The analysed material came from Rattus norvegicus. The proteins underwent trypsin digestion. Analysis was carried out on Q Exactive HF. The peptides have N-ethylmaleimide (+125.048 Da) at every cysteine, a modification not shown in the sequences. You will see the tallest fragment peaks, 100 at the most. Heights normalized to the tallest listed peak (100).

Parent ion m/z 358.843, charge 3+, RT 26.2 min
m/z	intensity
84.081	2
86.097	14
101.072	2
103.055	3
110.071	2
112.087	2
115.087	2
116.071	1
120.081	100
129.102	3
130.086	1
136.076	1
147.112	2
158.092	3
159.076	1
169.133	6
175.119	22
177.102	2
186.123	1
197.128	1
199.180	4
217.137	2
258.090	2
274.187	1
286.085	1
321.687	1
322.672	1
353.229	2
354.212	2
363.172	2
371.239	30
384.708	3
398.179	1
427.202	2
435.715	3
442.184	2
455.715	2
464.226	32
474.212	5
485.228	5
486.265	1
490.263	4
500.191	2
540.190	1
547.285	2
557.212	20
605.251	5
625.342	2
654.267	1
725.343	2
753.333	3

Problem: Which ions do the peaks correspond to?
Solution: y1 +R 175.119, y2 +V 274.187, y3 +P 371.239, y3²⁺ 186.123, y4 +D 486.265, y5²⁺ +R 321.687, y6²⁺ +C 435.715, y7²⁺ +G 464.226, y1-NH3 158.092, y3-H2O 353.229, y3-NH3 354.212, y5-NH3 625.342, y6-NH3²⁺ 427.202, y7-NH3²⁺ 455.715, a2 177.102, PV-CO internal 169.133, PV internal 197.128, GC-CO internal 258.090, GC internal 286.085, GCR internal 442.184, CRD internal 500.191, GCRD internal 557.212, imm. R-NH3 112.087, imm. F 120.081

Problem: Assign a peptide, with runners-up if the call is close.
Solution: FGCRDPVR, 99%

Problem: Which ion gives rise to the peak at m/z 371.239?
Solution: The identity of the m/z 371.239 peak is y3: the last 3 residues (PVR), charge 1+.

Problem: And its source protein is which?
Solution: Glycogen phosphorylase, muscle form (Pygm, P09812), residues 317 to 324; the same sequence is also encoded elsewhere (other genes: 2).